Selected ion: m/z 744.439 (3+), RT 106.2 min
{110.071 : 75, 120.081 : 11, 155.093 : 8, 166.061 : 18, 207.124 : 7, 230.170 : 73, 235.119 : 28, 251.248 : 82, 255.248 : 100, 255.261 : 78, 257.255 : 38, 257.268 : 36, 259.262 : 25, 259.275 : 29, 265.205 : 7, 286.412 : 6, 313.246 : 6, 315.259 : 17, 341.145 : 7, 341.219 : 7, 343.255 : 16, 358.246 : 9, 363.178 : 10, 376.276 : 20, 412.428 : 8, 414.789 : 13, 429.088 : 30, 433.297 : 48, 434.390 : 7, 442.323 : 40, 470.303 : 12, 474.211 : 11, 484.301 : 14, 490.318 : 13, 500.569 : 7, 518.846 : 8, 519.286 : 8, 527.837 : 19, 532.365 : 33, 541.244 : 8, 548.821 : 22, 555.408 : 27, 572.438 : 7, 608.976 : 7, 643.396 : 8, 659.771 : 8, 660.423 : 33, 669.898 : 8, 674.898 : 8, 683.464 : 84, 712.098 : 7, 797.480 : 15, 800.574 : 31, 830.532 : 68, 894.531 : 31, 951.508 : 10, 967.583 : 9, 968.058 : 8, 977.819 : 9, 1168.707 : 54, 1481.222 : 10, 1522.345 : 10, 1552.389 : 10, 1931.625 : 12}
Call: (tmt)-IVIQFHELQPHQVGK(tmt)
How sure: 99%
Intensity explained: 44%
Protein match: D-dopachrome decarboxylase (A0A3Q2CSB7)
Protein's organism: Cyprinodon variegatus
Residues the ladder does not order: L8-Q9
Fragment ions:
- imm H, 110.071
- imm F, 120.081
- tag ion, 230.170
- a1, 315.259
- int. VIQ, 341.219
- b1, 343.255
- int. QPH, 363.178
- y1, 376.276
- y2, 433.297
- b2, 442.323
- b6++, 484.301
- y3, 532.365
- b7++, 548.821
- b3, 555.408
- y4-NH3, 643.396
- y4, 660.423
- b4, 683.464
- y5, 797.480
- b5, 830.532
- y6, 894.531
- b6, 967.583

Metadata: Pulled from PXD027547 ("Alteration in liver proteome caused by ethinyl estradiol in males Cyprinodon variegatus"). Source organism: Cyprinodon variegatus. Sample conditions: run type: fraction series; material: liver; sex: male; TMT mix: 5 ethinyl estradiol 100 ng/L pools and 5 solvent control (DMSO) pools; time: 7 days exposure. Proteolytic enzyme: trypsin. The experiment used LTQ Orbitrap Elite as its mass spectrometer.